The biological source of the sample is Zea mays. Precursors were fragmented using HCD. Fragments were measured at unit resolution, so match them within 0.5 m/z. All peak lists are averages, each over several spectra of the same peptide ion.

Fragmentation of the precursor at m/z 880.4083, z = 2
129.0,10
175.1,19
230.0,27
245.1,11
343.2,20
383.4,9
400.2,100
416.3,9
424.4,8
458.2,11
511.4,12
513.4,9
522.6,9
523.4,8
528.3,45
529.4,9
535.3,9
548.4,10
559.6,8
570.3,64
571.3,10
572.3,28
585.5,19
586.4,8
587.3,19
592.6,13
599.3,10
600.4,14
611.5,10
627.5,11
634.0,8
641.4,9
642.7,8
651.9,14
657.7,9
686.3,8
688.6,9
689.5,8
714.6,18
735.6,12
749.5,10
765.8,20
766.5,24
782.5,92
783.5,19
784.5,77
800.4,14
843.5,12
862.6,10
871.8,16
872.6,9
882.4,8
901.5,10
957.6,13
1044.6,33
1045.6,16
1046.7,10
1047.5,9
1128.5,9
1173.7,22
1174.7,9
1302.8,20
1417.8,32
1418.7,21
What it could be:
1) NDIDEESNESVKPQR (prob. 0.99)
Intensity explained: 56%
Marked peaks: 175.1 y1, 230.0 b2, 343.2 b3, 400.2 y3, 458.2 b4, 511.4 y4-NH3, 528.3 y4, 529.4 y4 iso1, 570.3 b5-NH3, 571.3 b5-NH3 iso1, 587.3 b5, 627.5 y5, 651.9 y11++, 714.6 y6, 784.5 b14-H2O++, 843.5 y7, 871.8 precursor-H2O++, 957.6 y8, 1044.6 y9, 1045.6 y9 iso1, 1173.7 y10, 1174.7 y10 iso1, 1302.8 y11, 1417.8 y12, 1418.7 y12 iso1